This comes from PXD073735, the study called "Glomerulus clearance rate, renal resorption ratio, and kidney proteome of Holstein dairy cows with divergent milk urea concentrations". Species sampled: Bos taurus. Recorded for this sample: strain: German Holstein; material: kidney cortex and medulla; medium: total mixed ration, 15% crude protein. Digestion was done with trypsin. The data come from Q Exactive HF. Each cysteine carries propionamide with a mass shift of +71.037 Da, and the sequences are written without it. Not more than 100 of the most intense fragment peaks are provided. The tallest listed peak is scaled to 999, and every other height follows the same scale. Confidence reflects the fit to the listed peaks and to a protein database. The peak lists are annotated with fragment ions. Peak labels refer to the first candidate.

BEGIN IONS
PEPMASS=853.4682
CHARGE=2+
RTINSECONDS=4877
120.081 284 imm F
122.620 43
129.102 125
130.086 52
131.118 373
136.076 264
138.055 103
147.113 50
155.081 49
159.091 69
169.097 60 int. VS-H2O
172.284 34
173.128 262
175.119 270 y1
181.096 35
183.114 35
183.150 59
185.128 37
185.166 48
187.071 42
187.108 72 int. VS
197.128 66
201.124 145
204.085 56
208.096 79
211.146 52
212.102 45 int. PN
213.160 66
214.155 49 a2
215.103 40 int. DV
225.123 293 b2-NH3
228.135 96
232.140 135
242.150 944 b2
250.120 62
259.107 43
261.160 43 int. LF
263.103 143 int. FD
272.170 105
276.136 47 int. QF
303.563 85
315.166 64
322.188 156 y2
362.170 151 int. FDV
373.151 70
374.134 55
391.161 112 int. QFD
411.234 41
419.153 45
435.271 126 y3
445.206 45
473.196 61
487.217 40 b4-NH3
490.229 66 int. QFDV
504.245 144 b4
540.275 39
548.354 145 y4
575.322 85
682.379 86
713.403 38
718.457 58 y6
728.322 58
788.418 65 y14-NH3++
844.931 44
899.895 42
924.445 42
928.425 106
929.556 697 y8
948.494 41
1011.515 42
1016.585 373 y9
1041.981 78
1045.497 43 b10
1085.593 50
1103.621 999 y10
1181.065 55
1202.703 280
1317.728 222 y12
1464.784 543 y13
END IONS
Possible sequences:
1) LQFDVSSPNGILLFR, 99%
Molecular formula: C79H124N20O22
Monoisotopic mass: 1704.9199 Da
Error: +1.1 ppm
Explained intensity: 60%
Bond coverage: 12 of 14
Species: Bos taurus